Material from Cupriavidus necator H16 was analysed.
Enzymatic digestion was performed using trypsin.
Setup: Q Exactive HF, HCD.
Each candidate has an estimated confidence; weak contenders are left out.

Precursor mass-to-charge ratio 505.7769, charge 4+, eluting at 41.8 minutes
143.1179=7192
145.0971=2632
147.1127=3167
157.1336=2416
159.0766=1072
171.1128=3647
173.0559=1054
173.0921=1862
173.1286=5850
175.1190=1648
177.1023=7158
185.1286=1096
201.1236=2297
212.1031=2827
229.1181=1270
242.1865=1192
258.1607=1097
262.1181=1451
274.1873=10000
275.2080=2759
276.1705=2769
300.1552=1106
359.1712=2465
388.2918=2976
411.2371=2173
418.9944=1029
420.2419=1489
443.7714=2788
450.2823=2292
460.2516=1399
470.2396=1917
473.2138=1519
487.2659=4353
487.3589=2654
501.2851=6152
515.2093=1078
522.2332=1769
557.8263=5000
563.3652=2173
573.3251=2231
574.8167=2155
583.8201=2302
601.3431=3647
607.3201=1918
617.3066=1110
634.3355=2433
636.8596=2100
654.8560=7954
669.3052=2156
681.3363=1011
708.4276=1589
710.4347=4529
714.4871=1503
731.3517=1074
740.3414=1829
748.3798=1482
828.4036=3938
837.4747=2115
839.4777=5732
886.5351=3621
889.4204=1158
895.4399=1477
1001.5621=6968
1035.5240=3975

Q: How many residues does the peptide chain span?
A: A total of 18 residues.

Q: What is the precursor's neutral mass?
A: The m/z less the proton mass (1.00728), all multiplied by 4, is 2019.078 Da.

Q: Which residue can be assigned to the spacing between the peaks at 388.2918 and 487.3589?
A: Measured gap 99.0671 versus residue mass 99.0684: a match to valine (V).

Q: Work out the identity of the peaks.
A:
- y(1) +K, 147.11
- y(2) +K, 275.21
- y(3) +L, 388.29
- y(4) +V, 487.36
- y(6) +NL, 714.49
- y(8) +GD, 886.54
- y(8)++, 443.77
- y(9) +D, 1001.56
- y(9)++, 501.29
- y(10)++ +L, 557.83
- y(11)++ +S, 601.34
- y(12)++ +A, 636.86
- b(2) +KF, 276.17
- b(4) +PN, 487.27
- b(5) +F, 634.34
- b(6) +N, 748.38
- b(2)-H2O, 258.16
- b(4)-NH3, 470.24
- b(5)-NH3, 617.31
- b(6)-NH3, 731.35
- b(8)-NH3, 889.42
- FPN internal, 359.17
- PNFN internal, 473.21

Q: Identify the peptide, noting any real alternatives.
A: KFPNFNASLDGDNLVLKK
Certainty: 0.99

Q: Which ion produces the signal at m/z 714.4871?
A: The peak at m/z 714.4871 is y(6): the last 6 residues (NLVLKK), charge 1+.

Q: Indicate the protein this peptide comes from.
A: Dihydrolipoyllysine-residue acetyltransferase component of pyruvate dehydrogenase complex (pdhB, Q59098), residues 398 to 415; the same sequence is also encoded elsewhere (other genes: 1).

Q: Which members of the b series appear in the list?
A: b2, b4, b5 and b6.

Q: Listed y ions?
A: y1, y2, y3, y4, y6, y8, y9, y10, y11 and y12.